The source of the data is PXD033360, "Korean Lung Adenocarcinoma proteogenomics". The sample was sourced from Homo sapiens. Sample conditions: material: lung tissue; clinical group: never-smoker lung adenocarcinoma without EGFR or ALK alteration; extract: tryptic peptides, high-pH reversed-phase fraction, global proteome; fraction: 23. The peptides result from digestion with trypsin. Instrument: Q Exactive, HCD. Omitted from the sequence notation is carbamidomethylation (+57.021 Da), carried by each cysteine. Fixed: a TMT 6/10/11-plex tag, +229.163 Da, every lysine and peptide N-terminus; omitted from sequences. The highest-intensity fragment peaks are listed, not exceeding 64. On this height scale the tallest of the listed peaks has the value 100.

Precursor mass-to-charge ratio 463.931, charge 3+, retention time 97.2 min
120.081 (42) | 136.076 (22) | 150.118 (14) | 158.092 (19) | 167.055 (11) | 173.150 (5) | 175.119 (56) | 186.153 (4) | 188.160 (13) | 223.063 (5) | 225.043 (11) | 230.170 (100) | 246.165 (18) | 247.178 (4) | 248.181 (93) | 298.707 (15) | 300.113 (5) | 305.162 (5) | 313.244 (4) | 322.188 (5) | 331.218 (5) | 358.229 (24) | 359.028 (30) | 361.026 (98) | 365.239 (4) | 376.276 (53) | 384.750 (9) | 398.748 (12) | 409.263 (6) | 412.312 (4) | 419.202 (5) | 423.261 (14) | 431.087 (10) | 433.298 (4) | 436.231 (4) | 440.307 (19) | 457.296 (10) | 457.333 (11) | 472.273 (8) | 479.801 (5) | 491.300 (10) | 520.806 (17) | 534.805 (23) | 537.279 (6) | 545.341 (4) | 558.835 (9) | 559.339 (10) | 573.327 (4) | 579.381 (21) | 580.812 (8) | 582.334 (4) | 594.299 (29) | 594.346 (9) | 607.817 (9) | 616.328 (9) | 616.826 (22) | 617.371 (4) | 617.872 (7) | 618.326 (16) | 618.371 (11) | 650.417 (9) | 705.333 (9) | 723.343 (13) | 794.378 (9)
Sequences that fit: {"PLRAEGTNFR": "confident, 99%"}
Modified residues: only the fixed ones | Elemental formula: C58[13C]4H101N18[15N]O17 | Theoretical neutral mass: 1388.7727 Da | Bond coverage: 8 of 9 | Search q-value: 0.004 | Protein: Programmed cell death 6-interacting protein (PDCD6IP, Q8WUM4) | Organism: Homo sapiens | Measured neutral mass: 1388.771 Da | Order not shown by the fragments: P1-L2
Peak annotations: 230.170 is tag ion | 175.119 is y1 | 120.081 is immonium F | 594.299 is y5 | 534.805 is b8++ | 579.381 is b3-NH3 | 158.092 is y1-NH3 | 440.307 is b2 | 298.707 is b3++ | 723.343 is y6 | 398.748 is b5++ | 705.333 is y6-H2O | 794.378 is y7 | 650.417 is b4-NH3 | 537.279 is y4 | 305.162 is y2-NH3 | 419.202 is y3-NH3 | 322.188 is y2 | 412.312 is a2 | 436.231 is y3